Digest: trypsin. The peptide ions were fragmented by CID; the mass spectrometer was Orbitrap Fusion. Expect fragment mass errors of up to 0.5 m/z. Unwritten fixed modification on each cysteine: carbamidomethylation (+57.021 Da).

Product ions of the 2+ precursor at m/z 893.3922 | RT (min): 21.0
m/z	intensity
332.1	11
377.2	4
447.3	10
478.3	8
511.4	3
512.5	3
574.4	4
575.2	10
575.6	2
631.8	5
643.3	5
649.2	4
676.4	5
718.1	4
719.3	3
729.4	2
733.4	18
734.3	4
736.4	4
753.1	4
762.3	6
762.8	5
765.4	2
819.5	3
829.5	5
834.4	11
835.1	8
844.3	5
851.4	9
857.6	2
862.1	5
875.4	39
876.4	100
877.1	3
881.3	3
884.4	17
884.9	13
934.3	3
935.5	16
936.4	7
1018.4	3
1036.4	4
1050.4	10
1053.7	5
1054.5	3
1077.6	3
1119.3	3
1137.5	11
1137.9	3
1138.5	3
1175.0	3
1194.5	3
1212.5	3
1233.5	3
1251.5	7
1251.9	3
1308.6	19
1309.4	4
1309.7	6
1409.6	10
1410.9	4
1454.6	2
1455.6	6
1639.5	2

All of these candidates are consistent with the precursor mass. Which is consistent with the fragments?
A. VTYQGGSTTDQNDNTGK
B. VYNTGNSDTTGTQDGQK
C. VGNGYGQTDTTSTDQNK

(B)
In terms of matched b and y ions, the counts are 3 for A, 22 for B and 5 for C.

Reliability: 0.99
Identified fragments: {"y3": 332.1, "b3": 377.2, "y4": 447.3, "b4": 478.3, "y5": 575.2, "b6": 649.2, "y6": 676.4, "y7": 733.4, "y7 13C": 734.3, "b7": 736.4, "y15(2+)": 762.3, "y8": 834.4, "y16-H2O(2+)": 835.1, "b8": 851.4, "precursor-H2O(2+)": 884.4, "b9-H2O": 934.3, "y9": 935.5, "y9 13C": 936.4, "b10-NH3": 1036.4, "y10": 1050.4, "y11": 1137.5, "b12-NH3": 1194.5, "y12-H2O": 1233.5, "y12": 1251.5, "y13": 1308.6, "y13 13C": 1309.4, "y14": 1409.6, "b14": 1454.6, "b16": 1639.5}